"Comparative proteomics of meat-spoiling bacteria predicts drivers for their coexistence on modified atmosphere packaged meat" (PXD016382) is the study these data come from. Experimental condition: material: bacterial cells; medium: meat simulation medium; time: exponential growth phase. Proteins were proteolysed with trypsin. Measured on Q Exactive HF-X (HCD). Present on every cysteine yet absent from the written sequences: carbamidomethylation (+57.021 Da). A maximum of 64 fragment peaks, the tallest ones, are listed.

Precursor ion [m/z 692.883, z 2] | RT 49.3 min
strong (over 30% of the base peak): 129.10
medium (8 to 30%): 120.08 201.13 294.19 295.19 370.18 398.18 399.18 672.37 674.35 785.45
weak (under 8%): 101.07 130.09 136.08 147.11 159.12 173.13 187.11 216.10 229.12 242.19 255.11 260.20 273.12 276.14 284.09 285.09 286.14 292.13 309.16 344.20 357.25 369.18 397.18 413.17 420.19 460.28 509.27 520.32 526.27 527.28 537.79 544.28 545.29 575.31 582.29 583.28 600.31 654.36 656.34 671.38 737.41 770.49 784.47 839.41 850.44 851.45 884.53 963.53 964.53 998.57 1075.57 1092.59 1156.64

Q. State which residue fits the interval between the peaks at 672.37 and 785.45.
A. Measured gap 113.08 versus residue mass 113.08: a match to leucine or isoleucine (L/I).

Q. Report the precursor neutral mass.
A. With 1.00728 as the proton mass, (m/z − 1.00728) × 2 = 1383.751 Da.

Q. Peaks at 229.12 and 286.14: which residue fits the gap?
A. The gap equals 57.02 and corresponds to glycine (G), which has a residue mass of 57.02.

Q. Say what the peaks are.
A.
147.11 → y1 +K
260.20 → y2 +L
460.28 → y4 +AE
575.31 → y5 +N(deam)
672.37 → y6 +P
785.45 → y7 +L
884.53 → y8 +V
998.57 → y9 +N
1156.64 → y11 +GT
229.12 → b2 +DI
286.14 → b3 +G
600.31 → b6 +TNV
129.10 → y1-H2O
130.09 → y1-NH3
242.19 → y2-H2O
654.36 → y6-H2O
369.18 → b4-H2O
583.28 → b6-NH3
201.13 → a2
255.11 → int. GTN-H2O
273.12 → int. GTN
413.17 → int. PN(deam)AE

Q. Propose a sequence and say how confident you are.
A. DIGTNVLPN(deam)AELK
ID confidence: very strong, 99%
Other contenders: n/a

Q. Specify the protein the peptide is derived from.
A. Cytidylate kinase (cmk, A0A1D2LVR7, Brochothrix thermosphacta), residues 132 to 144.

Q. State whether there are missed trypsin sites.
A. There are none.

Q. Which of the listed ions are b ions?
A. b2, b3 and b6.